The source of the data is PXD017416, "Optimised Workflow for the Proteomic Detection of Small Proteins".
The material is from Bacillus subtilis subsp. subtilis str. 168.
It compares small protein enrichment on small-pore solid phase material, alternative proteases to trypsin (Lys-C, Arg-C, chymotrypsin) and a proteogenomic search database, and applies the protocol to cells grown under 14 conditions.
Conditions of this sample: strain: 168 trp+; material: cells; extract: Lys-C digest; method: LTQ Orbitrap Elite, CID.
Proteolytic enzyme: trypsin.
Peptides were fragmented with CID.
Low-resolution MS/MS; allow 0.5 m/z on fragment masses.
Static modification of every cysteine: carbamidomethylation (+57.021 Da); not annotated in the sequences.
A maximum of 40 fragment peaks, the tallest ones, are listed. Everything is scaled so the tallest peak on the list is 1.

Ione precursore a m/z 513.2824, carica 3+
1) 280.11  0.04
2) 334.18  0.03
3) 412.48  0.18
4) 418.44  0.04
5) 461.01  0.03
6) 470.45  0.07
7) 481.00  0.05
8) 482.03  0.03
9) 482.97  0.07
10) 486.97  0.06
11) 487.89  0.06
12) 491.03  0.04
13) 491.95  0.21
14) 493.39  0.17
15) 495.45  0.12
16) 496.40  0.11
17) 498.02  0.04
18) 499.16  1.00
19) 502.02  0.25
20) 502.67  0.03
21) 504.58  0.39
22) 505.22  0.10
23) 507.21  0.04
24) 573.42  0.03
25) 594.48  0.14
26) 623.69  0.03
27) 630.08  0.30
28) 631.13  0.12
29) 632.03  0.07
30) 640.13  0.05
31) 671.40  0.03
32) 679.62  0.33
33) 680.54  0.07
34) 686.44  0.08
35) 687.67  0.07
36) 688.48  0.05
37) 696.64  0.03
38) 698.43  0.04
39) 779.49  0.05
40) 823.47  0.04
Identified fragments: 280.11 [b2], 412.48 [y7^2], 481.00 [y8^2], 573.42 [y5], 594.48 [y10^2], 630.08 [y11^2], 679.62 [y12^2], 686.44 [y6], 823.47 [y7]
Best candidate: [+43.0058]-HVALNHHINQALK (highly likely, 85%) or none of these (less likely, 15%)
Modified residues: carbamylation on the N-terminus
Chemical formula: C67H108N24O18
Precursor error: -1.3 ppm
Explained intensity: 25%
Bond coverage: 7 of 12
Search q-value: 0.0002
Source protein: Protein translocase subunit SecA (secA, P28366)
Position in protein: 283-295
Protein's organism: Bacillus subtilis
Order not fixed by the main ion series: L4-N5, N9-K13